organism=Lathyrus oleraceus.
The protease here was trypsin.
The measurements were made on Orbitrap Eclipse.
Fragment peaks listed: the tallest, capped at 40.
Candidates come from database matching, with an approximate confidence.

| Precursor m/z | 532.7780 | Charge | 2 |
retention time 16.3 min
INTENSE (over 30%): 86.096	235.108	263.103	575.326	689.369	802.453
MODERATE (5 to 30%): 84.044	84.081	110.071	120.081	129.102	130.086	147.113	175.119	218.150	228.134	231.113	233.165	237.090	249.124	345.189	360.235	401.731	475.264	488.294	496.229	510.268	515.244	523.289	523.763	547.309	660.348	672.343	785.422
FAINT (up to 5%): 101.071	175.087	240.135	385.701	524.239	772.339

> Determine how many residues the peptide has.
The peptide is 9 residues long.

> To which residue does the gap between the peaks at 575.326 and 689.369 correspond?
The match is asparagine (N): gap 114.043, residue mass 114.043.

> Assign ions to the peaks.
| m/z | ion |
|---|---|
| 84.044 | immonium Q-NH3 |
| 84.081 | immonium K-NH3 |
| 86.096 | immonium L/I |
| 101.071 | immonium Q |
| 120.081 | immonium F |
| 175.119 | y1 |
| 228.134 | int IN |
| 235.108 | a2 |
| 263.103 | b2 |
| 345.189 | y6 2+ |
| 360.235 | y3 |
| 401.731 | y7 2+ |
| 475.264 | y8 2+ |
| 488.294 | y4 |
| 575.326 | y5 |
| 672.343 | y6-NH3 |
| 689.369 | y6 |
| 785.422 | y7-NH3 |
| 802.453 | y7 |

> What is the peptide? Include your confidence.
DFINSQGKR
Certainty: 0.99